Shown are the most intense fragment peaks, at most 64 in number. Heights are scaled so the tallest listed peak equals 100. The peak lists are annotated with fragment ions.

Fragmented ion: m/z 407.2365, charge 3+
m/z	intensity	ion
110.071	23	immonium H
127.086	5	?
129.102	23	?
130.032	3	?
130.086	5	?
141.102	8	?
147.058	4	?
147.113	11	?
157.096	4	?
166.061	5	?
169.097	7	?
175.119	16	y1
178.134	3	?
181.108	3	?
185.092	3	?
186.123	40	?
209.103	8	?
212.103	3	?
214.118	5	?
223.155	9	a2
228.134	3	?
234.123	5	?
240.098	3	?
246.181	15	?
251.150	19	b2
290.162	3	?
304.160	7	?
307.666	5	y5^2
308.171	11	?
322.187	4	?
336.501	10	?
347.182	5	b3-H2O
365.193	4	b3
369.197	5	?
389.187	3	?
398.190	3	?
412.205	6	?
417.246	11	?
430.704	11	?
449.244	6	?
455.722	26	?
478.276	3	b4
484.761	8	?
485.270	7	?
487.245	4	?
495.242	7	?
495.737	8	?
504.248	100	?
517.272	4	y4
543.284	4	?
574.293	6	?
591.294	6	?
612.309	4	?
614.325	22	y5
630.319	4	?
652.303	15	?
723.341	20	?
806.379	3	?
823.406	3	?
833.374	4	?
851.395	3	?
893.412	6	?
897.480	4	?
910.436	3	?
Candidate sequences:
#1 HLNIKPQVDR (0.99)
PTMs: none | Elemental formula: C53H90N18O15 | Precursor mass error: +3.6 ppm | Matched intensity: 18% | Backbone bonds with an ion: 6 of 9 | Taxon: Akkermansia muciniphila | Neutral mass: 1218.688 Da | Order taken from the database: H1-L2, Q7-D9

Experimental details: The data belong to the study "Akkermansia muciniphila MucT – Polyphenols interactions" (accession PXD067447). Sample from Akkermansia muciniphila ATCC BAA-835. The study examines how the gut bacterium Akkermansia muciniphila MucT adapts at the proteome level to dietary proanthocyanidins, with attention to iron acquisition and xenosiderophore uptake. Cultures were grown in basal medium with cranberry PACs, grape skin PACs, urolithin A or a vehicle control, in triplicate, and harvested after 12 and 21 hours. Sample conditions: strain: MucT (ATCC BAA-835); material: cells; medium: basal medium; treatment: vehicle control; time: 21 h. The protease used was trypsin. Note that the data were acquired on Orbitrap Exploris 480 with HCD fragmentation.